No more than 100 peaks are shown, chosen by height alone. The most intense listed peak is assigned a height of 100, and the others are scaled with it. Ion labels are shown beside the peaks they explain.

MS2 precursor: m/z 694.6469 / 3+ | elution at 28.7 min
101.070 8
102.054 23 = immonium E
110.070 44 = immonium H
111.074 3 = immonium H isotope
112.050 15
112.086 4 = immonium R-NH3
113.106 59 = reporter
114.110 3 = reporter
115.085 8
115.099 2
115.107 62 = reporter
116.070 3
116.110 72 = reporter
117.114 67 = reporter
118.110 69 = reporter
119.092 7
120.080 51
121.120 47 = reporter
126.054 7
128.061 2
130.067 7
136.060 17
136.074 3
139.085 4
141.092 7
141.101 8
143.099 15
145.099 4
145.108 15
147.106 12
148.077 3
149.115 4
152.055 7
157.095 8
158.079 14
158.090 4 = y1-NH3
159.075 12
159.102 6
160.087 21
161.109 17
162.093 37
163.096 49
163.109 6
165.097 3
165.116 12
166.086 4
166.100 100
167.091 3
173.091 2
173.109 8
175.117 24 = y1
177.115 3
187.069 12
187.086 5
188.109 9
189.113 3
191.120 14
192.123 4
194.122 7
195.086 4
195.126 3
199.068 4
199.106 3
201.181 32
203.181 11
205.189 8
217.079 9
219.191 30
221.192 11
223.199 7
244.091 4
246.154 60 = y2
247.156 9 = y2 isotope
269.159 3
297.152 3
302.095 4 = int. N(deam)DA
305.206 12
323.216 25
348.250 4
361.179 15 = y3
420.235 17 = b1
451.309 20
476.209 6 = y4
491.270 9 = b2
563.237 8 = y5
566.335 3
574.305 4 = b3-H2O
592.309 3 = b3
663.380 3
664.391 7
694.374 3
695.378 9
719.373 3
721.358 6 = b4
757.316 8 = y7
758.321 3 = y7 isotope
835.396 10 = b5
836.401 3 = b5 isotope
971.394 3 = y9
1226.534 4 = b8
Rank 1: (itraq8)-DATENFEDVGHSN(deam)DAR
Reliability: 0.99
Next best: none in contention
Modifications: an iTRAQ 8-plex tag on the N-terminus and deamidation on N13; Matched intensity: 45%; Backbone bonds with an ion: 13 of 15; Stretches of unproven order: F6-E7, G10-H11

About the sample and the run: Sample from Drosophila melanogaster. Sample details: material: male reproductive system (testis, accessory gland, ejaculatory duct, ejaculatory bulb); extract: TiO2 phosphopeptide enrichment; mixed conditions: Wolbachia wMel-infected and uninfected males, 3 replicates each. Proteins were proteolysed with trypsin. Acquired on Q Exactive HF with HCD.